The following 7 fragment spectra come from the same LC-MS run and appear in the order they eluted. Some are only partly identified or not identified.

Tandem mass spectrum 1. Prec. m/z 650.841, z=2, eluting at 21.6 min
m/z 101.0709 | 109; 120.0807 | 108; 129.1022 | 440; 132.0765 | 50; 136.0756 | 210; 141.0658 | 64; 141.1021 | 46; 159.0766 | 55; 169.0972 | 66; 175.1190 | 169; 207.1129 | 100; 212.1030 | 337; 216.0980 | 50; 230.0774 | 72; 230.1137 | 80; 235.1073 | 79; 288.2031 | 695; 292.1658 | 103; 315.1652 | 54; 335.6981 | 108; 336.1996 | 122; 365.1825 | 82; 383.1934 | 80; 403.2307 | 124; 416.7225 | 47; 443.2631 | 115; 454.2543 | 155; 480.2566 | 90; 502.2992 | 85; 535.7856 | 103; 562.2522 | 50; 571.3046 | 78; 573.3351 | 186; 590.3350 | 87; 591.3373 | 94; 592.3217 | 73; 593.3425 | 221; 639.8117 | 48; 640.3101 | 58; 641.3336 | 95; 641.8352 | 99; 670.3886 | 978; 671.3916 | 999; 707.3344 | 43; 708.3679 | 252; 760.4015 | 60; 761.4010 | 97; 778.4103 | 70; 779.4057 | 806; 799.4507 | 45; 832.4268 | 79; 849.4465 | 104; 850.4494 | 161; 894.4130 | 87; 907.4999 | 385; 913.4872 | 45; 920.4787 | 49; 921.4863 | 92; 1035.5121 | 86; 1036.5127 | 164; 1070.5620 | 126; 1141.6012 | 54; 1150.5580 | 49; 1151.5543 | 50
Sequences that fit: {"GTAYKADLTFGR picked at isotope +1": "99%"}
Monoisotopic mass: 1298.6619 Da
Intensity explained: 37%
Assignments: y1 175.12 | y4 480.26 | y5 593.34 | y6 708.37 | y7 779.41 | y8 907.50 | y8 2+ 454.25 | y9 1070.56 | y9 2+ 535.79 | y10 1141.60 | y10 2+ 571.30 | b2 159.08 | b3 230.11 | b7 707.33 | y7-H2O 761.40 | b2-H2O 141.07 | b3-H2O 212.10 | parent-H2O 2+ 641.33 | internal KAD 315.17 | imm F 120.08 | imm Y 136.08 | parent-H2O 2+ iso1 641.84

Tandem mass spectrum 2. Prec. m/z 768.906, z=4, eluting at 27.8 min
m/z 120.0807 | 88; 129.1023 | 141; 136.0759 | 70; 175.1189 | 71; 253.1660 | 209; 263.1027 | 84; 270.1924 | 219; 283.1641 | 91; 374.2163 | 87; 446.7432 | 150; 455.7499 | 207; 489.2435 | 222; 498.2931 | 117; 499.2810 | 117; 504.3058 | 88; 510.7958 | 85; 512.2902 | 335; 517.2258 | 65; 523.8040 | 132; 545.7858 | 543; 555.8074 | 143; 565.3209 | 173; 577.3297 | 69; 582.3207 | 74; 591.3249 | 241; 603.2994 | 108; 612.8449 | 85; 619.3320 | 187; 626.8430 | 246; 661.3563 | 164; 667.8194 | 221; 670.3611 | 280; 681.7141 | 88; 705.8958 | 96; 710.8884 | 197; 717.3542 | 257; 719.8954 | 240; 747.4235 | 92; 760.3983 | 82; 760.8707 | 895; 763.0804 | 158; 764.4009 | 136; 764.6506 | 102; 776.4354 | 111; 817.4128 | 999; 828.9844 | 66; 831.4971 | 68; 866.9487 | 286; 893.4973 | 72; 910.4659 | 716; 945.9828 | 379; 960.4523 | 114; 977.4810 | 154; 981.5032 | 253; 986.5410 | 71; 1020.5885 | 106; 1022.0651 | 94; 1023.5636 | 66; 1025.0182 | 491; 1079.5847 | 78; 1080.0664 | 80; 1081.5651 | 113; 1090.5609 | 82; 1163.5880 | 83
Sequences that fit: {"LRPHDKYLSAASVISVEDIPAEDYRAR picked at isotope +1": "99%"}
Monoisotopic mass: 3070.5836 Da
Intensity explained: 82%
Assignments: y1 175.12 | y4 565.32 | y4 2+ 283.16 | y8 977.48 | y8 2+ 489.24 | y9 1090.56 | y9 2+ 545.79 | y10 2+ 603.30 | y11 2+ 667.82 | y12 2+ 717.35 | y13 2+ 760.87 | y14 2+ 817.41 | y15 2+ 866.95 | y16 2+ 910.47 | y17 2+ 945.98 | y18 2+ 981.50 | y19 2+ 1025.02 | y20 2+ 1081.57 | b2 270.19 | b4 504.31 | b5 619.33 | b6 747.42 | b6 2+ 374.22 | b7 2+ 455.75 | b8 2+ 512.29 | b9 2+ 555.81 | b10 2+ 591.32 | b11 2+ 626.84 | b12 2+ 670.36 | b13 2+ 719.90 | b14 2+ 776.44 | b18 3+ 661.36 | y8-NH3 960.45 | b2-NH3 253.17 | b7-H2O 2+ 446.74 | b10-H2O 2+ 582.32 | b13-H2O 2+ 710.89 | parent-NH3 4+ 764.40 | imm Y 136.08 | parent-NH3 4+ iso1 764.65

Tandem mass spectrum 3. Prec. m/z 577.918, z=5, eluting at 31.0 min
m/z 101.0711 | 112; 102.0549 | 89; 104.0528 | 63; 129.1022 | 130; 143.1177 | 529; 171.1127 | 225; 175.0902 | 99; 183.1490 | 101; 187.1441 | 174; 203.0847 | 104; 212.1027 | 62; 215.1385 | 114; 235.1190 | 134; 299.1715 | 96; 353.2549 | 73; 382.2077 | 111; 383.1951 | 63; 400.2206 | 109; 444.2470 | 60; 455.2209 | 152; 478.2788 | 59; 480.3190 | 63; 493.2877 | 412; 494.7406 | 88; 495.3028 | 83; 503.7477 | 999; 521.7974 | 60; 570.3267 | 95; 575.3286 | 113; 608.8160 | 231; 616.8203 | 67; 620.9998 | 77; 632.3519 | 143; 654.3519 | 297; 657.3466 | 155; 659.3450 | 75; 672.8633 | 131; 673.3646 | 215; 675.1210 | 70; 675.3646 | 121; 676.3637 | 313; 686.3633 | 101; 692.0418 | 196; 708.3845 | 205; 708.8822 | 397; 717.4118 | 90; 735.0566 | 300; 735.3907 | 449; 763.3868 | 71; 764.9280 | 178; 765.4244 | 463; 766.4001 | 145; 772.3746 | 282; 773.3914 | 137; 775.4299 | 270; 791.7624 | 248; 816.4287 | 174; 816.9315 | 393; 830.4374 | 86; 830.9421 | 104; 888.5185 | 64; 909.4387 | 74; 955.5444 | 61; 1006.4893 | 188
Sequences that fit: {"AVQTIGIEITSIKDVTPIPHN(deam)GCRPPK": "98%"}
Monoisotopic mass: 2884.5481 Da
Intensity explained: 58%
Assignments: y6 657.35 | y7 772.37 | y8 909.44 | y8 2+ 455.22 | y9 1006.49 | y9 2+ 503.75 | y11 2+ 608.82 | y12 2+ 659.35 | y13 2+ 708.88 | y14 2+ 766.40 | y15 2+ 830.44 | y18 3+ 654.35 | y19 3+ 692.04 | y20 3+ 735.06 | y22 3+ 791.76 | b2 171.11 | b3 299.17 | b4 400.22 | b6 570.33 | y1-H2O 129.10 | b4-H2O 382.21 | b4-NH3 383.20 | a2 143.12 | internal TI-CO 187.14 | internal TI 215.14 | internal PH 235.12 | internal SIKD 444.25 | imm Q 101.07 | imm E 102.05 | y20 3+ iso1 735.39 | y15 2+ iso1 830.94

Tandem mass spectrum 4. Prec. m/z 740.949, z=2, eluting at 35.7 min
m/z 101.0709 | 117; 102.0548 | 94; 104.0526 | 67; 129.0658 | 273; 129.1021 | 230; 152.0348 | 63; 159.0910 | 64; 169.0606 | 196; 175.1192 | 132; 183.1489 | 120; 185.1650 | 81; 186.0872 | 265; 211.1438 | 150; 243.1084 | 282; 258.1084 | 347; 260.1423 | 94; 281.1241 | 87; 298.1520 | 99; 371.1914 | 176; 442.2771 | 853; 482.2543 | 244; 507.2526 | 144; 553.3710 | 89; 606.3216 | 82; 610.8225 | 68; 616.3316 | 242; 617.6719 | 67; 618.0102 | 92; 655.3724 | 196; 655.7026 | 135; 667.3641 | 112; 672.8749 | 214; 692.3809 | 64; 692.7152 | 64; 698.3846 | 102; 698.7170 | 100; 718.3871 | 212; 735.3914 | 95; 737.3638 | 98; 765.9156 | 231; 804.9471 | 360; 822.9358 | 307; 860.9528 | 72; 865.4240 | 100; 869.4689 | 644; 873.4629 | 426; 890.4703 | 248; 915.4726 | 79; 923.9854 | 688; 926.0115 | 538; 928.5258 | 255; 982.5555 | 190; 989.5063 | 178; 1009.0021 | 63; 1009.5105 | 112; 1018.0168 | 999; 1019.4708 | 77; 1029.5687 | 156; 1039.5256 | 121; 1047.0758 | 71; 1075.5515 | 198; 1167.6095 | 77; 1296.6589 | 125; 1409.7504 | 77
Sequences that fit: {"LPLKTPIPVNFNK": "60%"}
Assignments: y6 718.39 | y8 928.53 | y9 1029.57 | b2 211.14 | b5 553.37 | y1-H2O 129.10 | a2 183.15

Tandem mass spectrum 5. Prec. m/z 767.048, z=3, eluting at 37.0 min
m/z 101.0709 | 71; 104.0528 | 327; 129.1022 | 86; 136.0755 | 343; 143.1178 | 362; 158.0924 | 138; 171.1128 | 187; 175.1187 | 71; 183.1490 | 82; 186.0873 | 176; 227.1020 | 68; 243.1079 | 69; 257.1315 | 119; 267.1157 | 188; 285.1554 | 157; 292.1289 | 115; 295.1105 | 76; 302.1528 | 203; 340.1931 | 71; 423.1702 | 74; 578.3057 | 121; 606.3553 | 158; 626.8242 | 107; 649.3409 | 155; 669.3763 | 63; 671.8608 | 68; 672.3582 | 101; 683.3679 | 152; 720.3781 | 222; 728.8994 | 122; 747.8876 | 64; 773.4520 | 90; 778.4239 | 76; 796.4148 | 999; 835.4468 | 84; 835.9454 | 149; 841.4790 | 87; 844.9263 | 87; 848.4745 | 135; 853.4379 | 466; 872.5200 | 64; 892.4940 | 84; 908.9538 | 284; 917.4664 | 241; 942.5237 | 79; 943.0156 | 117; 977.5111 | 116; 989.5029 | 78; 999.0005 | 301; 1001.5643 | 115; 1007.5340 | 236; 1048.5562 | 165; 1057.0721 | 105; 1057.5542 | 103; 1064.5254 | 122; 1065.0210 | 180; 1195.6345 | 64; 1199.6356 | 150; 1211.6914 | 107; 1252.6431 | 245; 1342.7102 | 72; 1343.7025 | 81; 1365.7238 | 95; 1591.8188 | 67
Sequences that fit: {"GIMYQNPELGFAEKAAGFAQR picked at isotope +1": "99%"}
Monoisotopic mass: 2297.1263 Da
Intensity explained: 68%
Assignments: y1 175.12 | y5 578.31 | y6 649.34 | y7 720.38 | y8 848.47 | y9 977.51 | y10 1048.56 | y12 1252.64 | y12 2+ 626.82 | y13 1365.72 | y13 2+ 683.37 | y14 2+ 747.89 | y15 1591.82 | y15 2+ 796.41 | y16 2+ 853.44 | y17 2+ 917.47 | y18 2+ 999.00 | y19 2+ 1064.53 | b2 171.11 | b3 302.15 | y1-NH3 158.09 | y16-NH3 2+ 844.93 | y17-NH3 2+ 908.95 | a2 143.12 | internal PE 227.10 | internal QN 243.11 | internal MY-CO 267.12 | internal YQ 292.13 | internal MY 295.11 | internal MYQ 423.17 | imm Q 101.07 | imm M 104.05 | imm Y 136.08 | y19 2+ iso1 1065.02

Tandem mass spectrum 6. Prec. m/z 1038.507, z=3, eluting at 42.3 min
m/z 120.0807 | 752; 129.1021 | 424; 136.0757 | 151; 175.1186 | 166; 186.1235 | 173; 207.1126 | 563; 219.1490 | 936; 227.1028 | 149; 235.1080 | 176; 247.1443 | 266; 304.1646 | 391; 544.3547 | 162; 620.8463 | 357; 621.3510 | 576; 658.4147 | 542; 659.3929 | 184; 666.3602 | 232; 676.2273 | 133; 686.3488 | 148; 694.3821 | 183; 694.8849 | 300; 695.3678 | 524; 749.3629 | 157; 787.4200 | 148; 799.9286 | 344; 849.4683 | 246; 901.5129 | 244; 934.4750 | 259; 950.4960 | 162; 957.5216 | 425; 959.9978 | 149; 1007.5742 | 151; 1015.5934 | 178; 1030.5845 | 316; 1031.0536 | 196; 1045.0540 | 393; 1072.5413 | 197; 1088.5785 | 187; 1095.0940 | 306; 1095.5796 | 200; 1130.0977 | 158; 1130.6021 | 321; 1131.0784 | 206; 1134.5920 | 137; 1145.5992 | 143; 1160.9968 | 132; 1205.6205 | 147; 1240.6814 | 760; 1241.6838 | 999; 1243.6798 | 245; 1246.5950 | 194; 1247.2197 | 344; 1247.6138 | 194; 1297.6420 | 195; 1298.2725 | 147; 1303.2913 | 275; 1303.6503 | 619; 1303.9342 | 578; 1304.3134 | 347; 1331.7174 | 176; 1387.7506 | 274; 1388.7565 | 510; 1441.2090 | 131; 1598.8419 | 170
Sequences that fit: {"SFDGNGNYAVGISDQ(deam)SIFPEIELDQIKR": "80%"}
Assignments: y1 175.12 | y4 544.35 | y5 659.39 | y7 901.51 | y10 1240.68 | y10 2+ 620.85 | y11 1387.75 | y11 2+ 694.38 | y16 2+ 960.00 | y18 2+ 1045.05 | y20 2+ 1130.10 | b2 235.11 | a2 207.11 | imm F 120.08 | imm Y 136.08 | y11 2+ iso1 694.88 | y20 2+ iso1 1130.60 | y10 iso1 1241.68

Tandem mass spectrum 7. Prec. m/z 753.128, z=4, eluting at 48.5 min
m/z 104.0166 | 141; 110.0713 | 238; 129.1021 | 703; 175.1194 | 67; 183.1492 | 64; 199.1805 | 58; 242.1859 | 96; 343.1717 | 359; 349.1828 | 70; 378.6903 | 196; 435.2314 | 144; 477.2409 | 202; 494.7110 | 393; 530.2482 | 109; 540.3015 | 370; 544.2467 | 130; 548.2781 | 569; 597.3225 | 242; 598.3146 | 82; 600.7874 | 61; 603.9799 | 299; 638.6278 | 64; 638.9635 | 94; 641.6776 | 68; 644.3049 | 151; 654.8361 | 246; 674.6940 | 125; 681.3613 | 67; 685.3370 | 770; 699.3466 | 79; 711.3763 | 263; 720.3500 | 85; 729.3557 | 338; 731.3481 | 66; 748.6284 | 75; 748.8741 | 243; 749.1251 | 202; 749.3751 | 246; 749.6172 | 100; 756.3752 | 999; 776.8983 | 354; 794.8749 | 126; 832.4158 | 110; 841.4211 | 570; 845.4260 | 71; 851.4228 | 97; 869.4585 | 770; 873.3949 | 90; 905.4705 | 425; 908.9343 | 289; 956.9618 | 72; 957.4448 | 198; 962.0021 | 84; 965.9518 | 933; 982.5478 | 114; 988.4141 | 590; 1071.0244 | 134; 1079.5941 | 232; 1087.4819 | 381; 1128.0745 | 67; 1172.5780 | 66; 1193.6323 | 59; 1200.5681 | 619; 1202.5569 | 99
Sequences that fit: {"C(pam)DENRLADVLKEMLDNPLLAHAQSSR": "65%"}
Assignments: y1 175.12 | y3 349.18 | y4 477.24 | y5 548.28 | y6 685.34 | y6 2+ 343.17 | y7 756.38 | y7 2+ 378.69 | y8 869.46 | y8 2+ 435.23 | y9 982.55 | y10 1079.59 | y10 2+ 540.30 | y11 1193.63 | y11 2+ 597.32 | y12 2+ 654.84 | y13 2+ 711.38 | y14 2+ 776.90 | y15 2+ 841.42 | y16 2+ 905.47 | y16 3+ 603.98 | y17 2+ 962.00 | y17 3+ 641.68 | y18 3+ 674.69 | b7 873.39 | b8 988.41 | b8 2+ 494.71 | b9 1087.48 | b9 2+ 544.25 | b10 1200.57 | b10 2+ 600.79 | b12 2+ 729.36 | b13 2+ 794.87 | b13 3+ 530.25 | b14 2+ 851.42 | b15 2+ 908.93 | b16 2+ 965.95 | b16 3+ 644.30 | b18 2+ 1071.02 | y15-H2O 2+ 832.42 | b12-H2O 2+ 720.35 | b16-NH3 2+ 957.44 | a10 1172.58 | parent-H2O 4+ 748.63 | parent-NH3 4+ 748.87 | internal LK 242.19 | imm H 110.07 | parent-NH3 4+ iso1 749.13 | parent-NH3 4+ iso2 749.38

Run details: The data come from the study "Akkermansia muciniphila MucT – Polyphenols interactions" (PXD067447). Species: Akkermansia muciniphila ATCC BAA-835. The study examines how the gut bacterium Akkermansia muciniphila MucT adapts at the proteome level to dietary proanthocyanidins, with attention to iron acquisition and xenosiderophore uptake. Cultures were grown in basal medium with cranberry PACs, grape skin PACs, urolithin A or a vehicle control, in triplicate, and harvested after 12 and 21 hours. Sample details: strain: MucT (ATCC BAA-835); material: cells; medium: basal medium; treatment: vehicle control; time: 12 h. Enzymatic digestion was performed using trypsin. The mass spectrometer used was Orbitrap Exploris 480, with HCD as the fragmentation method.